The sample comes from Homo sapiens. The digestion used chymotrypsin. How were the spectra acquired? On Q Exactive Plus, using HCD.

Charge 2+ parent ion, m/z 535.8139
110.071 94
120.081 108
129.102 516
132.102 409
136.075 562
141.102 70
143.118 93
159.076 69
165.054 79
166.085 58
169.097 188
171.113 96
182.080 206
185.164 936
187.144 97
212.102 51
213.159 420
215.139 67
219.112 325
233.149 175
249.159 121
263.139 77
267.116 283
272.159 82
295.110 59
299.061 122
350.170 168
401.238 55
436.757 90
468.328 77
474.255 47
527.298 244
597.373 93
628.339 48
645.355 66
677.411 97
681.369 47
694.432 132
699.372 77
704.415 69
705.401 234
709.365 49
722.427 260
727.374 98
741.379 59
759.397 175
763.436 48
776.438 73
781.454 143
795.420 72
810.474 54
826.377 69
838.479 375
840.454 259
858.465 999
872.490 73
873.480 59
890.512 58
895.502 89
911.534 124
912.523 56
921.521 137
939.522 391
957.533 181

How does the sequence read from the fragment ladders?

The precursor ion at m/z 535.8139 carries charge 2+, so its neutral mass is 1069.613 Da.

y series (read from the C-terminus; start 19.018, water plus a proton):
y1 132.102: +113.084 = L/I
y2 233.149: +101.047 = T
y(n) 474.255: +241.106 = residues left unassigned
y(n) 759.397: +285.142 = possibly E + R, or V + W (order not shown)
y(n) 858.465: +99.068 = V
y(n) 957.533: +99.068 = V
Step from the last y ion to MH+: 113.09 = L/I

b ions, from the N-terminus, starting at a proton (1.007):
b2 213.159: +212.152 = possibly L/I + V (order not shown)
b4 468.328: +255.169 = possibly R + V (order not shown)
b5 597.373: +129.045 = E
b7 781.454: +184.081 = possibly P + S (order not shown)
b8 838.479: +57.025 = G
b9 939.522: +101.043 = T
Last b -> MH+ - H2O (whole peptide): 113.09 = L/I

From b 468.328, y 759.397 and the neutral mass: 156.10 = R

So far the sequence reads LVVRE<gap 184.081>GTL, with masses in place of the unread parts. Read L as L or I.

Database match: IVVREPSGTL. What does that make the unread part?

PS accounts for the 184.081 gap (calc. 184.085).
Its calculated mass is 1069.613 Da, and the precursor gives 1069.613.

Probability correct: 0.99
Labelled peaks:
mz,ion
858.47,y8
185.16,a2
213.16,b2
132.10,y1
939.52,b9
838.48,b8
840.45,y8-H2O
527.30,prec-NH3(2+)
957.53,y9
233.15,y2
759.40,y7
781.45,b7
921.52,b9-H2O
911.53,a9
597.37,b5
272.16,y3-H2O
468.33,b4
159.08,GT internal
215.14,y2-H2O
474.26,y5